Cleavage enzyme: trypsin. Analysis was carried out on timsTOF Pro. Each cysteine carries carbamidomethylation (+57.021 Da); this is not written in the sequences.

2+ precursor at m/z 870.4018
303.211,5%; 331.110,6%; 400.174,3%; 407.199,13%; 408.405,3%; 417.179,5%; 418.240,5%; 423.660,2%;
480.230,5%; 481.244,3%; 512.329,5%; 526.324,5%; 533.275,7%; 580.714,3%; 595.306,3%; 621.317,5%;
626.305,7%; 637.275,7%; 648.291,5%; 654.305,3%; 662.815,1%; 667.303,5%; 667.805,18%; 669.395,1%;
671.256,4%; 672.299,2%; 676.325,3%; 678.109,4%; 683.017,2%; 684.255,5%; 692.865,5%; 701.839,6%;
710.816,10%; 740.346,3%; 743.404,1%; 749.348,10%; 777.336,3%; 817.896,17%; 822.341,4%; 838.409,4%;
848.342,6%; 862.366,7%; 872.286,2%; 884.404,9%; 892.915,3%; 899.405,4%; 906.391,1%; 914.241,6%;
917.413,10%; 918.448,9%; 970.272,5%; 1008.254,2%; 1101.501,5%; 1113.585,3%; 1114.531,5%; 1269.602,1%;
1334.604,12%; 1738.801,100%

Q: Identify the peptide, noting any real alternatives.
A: TAFSPATM(ox)PATDDDKR 0.99

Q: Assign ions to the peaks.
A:
| m/z | ion |
|---|---|
| 303.211 | y2+ |
| 418.240 | y3+ |
| 533.275 | y4+ |
| 648.291 | y5+ |
| 749.348 | y6+ |
| 917.413 | y8+ |
| 667.303 | y12++ |
| 710.816 | y13++ |
| 407.199 | b4+ |
| 676.325 | b7+ |
| 899.405 | y8-H2O+ |
| 1269.602 | y12-CH4SO+ |

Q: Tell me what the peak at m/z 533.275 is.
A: m/z: 533.275 | Ion: y4+ | Description: the last 4 residues (DDKR), charge 1+

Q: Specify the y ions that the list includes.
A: y2, y3, y4, y5, y6, y8, y12 and y13.

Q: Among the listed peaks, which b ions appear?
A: b4 and b7.

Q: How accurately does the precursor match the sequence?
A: With a calculated m/z of 870.3989, the error comes to +3.4 ppm.